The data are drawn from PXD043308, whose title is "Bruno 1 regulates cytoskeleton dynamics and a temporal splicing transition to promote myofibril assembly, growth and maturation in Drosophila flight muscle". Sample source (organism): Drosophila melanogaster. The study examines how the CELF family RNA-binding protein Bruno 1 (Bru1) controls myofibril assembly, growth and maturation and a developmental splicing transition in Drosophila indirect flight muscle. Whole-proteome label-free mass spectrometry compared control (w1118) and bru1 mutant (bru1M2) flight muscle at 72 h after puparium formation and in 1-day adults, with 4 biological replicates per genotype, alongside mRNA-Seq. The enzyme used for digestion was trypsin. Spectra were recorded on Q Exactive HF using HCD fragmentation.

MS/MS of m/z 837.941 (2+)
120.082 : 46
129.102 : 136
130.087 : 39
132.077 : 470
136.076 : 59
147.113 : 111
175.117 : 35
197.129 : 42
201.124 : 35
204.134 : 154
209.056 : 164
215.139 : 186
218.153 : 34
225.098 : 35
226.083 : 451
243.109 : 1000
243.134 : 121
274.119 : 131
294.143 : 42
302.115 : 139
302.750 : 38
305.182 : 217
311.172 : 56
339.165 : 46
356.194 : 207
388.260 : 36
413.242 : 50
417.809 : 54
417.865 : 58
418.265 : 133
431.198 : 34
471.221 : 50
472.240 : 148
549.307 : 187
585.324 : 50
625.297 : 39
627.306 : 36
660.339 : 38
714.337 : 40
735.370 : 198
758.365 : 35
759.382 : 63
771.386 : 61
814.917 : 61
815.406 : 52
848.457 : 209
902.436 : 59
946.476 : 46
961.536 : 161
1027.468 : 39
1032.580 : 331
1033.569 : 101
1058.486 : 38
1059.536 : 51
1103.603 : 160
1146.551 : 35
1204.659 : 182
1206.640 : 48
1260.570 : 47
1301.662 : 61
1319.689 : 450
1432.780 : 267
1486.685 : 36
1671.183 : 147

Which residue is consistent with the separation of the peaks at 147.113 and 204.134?
The step is 57.021; glycine (G) has residue mass 57.021 and matches it.

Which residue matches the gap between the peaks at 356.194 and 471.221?
It works out to 115.027, which fits aspartate (D) (residue mass 115.027).

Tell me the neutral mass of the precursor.
Using (m/z − 1.00728) × 2, the mass is 1673.867 Da.

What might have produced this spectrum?
* NQIDTAALIE[Carbamidomethyl]MLTGK - 90%

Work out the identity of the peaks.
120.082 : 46 [?]
129.102 : 136 [y1-H2O]
130.087 : 39 [y1-NH3]
132.077 : 470 [?]
136.076 : 59 [?]
147.113 : 111 [y1]
175.117 : 35 [?]
197.129 : 42 [internal-LT-H2O]
201.124 : 35 [?]
204.134 : 154 [y2]
209.056 : 164 [?]
215.139 : 186 [internal-LT]
218.153 : 34 [?]
225.098 : 35 [b2-H2O]
226.083 : 451 [b2-NH3]
243.109 : 1000 [b2]
243.134 : 121 [?]
274.119 : 131 [?]
294.143 : 42 [?]
302.115 : 139 [?]
302.750 : 38 [?]
305.182 : 217 [y3]
311.172 : 56 [?]
339.165 : 46 [b3-NH3]
356.194 : 207 [b3]
388.260 : 36 [?]
413.242 : 50 [internal-LIE[Carbamidomethyl]]
417.809 : 54 [?]
417.865 : 58 [?]
418.265 : 133 [y4]
431.198 : 34 [internal-IE[Carbamidomethyl]M]
471.221 : 50 [b4]
472.240 : 148 [?]
549.307 : 187 [y5]
585.324 : 50 [?]
625.297 : 39 [b6-H2O]
627.306 : 36 [?]
660.339 : 38 [y12++]
714.337 : 40 [b7]
735.370 : 198 [y6]
758.365 : 35 [?]
759.382 : 63 [?]
771.386 : 61 [?]
814.917 : 61 [?]
815.406 : 52 [?]
848.457 : 209 [y7]
902.436 : 59 [?]
946.476 : 46 [?]
961.536 : 161 [y8]
1027.468 : 39 [?]
1032.580 : 331 [y9]
1033.569 : 101 [?]
1058.486 : 38 [?]
1059.536 : 51 [?]
1103.603 : 160 [y10]
1146.551 : 35 [?]
1204.659 : 182 [y11]
1206.640 : 48 [?]
1260.570 : 47 [?]
1301.662 : 61 [y12-H2O]
1319.689 : 450 [y12]
1432.780 : 267 [y13]
1486.685 : 36 [?]
1671.183 : 147 [?]

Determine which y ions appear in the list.
y1, y2, y3, y4, y5, y6, y7, y8, y9, y10, y11, y12 and y13.

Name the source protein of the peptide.
Myosin regulatory light chain 2 (Mlc2, P18432), residues 199 to 213; it is shared, with other genes numbering 1.